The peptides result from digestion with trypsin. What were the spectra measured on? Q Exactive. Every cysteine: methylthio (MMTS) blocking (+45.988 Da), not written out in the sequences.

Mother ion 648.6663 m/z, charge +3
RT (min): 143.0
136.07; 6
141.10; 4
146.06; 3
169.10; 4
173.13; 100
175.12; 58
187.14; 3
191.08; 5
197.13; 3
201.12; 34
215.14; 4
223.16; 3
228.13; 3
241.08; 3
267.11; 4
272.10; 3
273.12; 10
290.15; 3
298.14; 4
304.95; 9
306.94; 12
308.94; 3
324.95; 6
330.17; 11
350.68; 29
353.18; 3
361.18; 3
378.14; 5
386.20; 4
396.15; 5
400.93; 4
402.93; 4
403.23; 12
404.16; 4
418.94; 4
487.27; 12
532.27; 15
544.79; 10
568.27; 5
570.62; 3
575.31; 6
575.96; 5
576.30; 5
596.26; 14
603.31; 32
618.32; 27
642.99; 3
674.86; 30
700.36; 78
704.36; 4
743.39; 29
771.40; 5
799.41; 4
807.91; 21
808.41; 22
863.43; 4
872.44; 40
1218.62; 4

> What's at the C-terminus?
R = arginine.

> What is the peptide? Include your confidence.
SLEEHIFDRLETLADR
Assignment confidence: firm

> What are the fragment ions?
173.13	a2
175.12	y1
872.44	y14++
201.12	b2
674.86	y11++
743.39	y12++
618.32	y10++
808.41	y13++ isotope
807.91	y13++
596.26	b5
487.27	y8++
330.17	b3
273.12	y2-NH3
544.79	y9++
575.31	y5
396.15	internal-EEH
568.27	a5
378.14	internal-EEH-H2O
267.11	internal-EH
215.14	internal-TL
704.36	y6
863.43	y14-H2O++
642.99	parent-NH3+++
187.14	internal-TL-CO
290.15	y2
197.13	internal-TL-H2O
361.18	y3

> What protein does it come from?
Probable alpha-1,6-mannosyltransferase MNN10 (MNN10, P50108), residues 217 to 232.

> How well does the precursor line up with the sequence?
The error is +1.1 ppm, given a calculated m/z of 648.6656.